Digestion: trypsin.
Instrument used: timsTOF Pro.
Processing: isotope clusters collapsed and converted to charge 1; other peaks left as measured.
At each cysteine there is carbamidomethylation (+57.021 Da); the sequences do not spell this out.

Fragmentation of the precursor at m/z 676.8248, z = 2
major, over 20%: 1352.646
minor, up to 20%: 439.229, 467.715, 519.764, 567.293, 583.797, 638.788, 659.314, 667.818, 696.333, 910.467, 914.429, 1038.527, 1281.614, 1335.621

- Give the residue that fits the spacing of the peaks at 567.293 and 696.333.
  The spacing of 129.040 matches glutamate (E), whose residue mass is 129.043.

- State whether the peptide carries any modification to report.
  Yes, namely hydroxyisobutyrylation on K5.

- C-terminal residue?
  Arginine, symbol R.

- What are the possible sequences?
  ADQQK[hydroxyisobutyryl]EQTYR (90%)

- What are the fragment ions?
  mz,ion
1352.65,parent+
696.33,y5+
567.29,y4+
1038.53,y7+
1281.61,y9+
519.76,y7++
439.23,y3+
910.47,y6+
914.43,b7+
667.82,parent-H2O++
583.80,y8++

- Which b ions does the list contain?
  b7.

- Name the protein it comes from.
  2-hydroxyacyl-CoA lyase 2 (Ilvbl, Q8BU33), residues 425 to 434.

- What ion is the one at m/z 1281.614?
  At m/z 1281.614: y9+, corresponding to the last 9 residues (DQQKEQTYR), charge 1+.